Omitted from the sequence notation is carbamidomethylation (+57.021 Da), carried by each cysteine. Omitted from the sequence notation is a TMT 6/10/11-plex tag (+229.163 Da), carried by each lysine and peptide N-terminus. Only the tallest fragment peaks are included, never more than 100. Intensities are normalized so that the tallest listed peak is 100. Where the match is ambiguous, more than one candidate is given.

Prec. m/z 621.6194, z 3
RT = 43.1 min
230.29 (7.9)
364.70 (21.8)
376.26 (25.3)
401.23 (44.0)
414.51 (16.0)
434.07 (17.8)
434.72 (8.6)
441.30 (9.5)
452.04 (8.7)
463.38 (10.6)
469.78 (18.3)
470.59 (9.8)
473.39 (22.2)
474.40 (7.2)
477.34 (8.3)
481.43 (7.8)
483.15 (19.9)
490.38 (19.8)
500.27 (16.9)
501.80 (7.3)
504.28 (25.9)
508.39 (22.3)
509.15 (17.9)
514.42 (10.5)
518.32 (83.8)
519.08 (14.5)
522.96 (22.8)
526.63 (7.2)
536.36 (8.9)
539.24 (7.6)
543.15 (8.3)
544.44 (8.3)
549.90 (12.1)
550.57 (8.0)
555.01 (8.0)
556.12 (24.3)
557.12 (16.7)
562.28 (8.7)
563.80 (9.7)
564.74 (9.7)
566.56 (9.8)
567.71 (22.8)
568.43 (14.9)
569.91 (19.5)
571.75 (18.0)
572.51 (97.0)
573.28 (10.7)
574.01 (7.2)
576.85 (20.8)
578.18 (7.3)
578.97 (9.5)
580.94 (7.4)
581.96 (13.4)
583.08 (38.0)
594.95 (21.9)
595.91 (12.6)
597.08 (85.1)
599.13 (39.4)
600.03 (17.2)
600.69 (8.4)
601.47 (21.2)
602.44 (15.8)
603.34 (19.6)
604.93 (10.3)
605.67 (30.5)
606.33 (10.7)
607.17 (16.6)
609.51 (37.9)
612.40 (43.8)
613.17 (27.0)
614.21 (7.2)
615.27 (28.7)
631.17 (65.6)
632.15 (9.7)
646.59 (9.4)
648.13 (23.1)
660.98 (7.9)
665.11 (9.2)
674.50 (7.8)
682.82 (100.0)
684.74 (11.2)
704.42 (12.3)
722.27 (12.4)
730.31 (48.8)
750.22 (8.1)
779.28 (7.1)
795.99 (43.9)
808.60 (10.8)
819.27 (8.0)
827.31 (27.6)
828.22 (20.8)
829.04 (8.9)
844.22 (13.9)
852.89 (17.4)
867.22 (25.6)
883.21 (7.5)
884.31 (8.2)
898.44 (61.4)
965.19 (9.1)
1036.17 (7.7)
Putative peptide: NVGMPVAHMES(ph)PER [99%]
Molecular formula: C72[13C]4H125N21[15N]O26PS2; Bonds covered: 6 of 13; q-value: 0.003; Protein match: Ankyrin repeat domain-containing protein 26 (ANKRD26, Q9UPS8); Residues: 479-492; Species: Homo sapiens; Precursor neutral mass: 1861.836 Da; Stretches of unproven order: N1-G3, P5-V6, M9-S11, P12-R14
Fragment annotation: 401.23: y3, 483.15: y7²⁺ or b3-NH3, 500.27: b3, 518.32: b8²⁺, 599.13: y5-H3PO4, 600.03: y5-H3PO4 isotope, 631.17: b4, 632.15: b4 isotope, 730.31: y6-H3PO4, 795.99: b13-H3PO4²⁺, 827.31: b6, 898.44: b7, 965.19: y7, 1036.17: y8

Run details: The material is from Homo sapiens. Conditions of this sample: strain: HEK293T; material: cells; extract: phosphopeptide enrichment (Fe-NTA); fraction: 5. The peptides result from digestion with trypsin. Spectra from Orbitrap Fusion Lumos, fragmentation method CID. The fragment scans are low resolution (about ±0.5 m/z).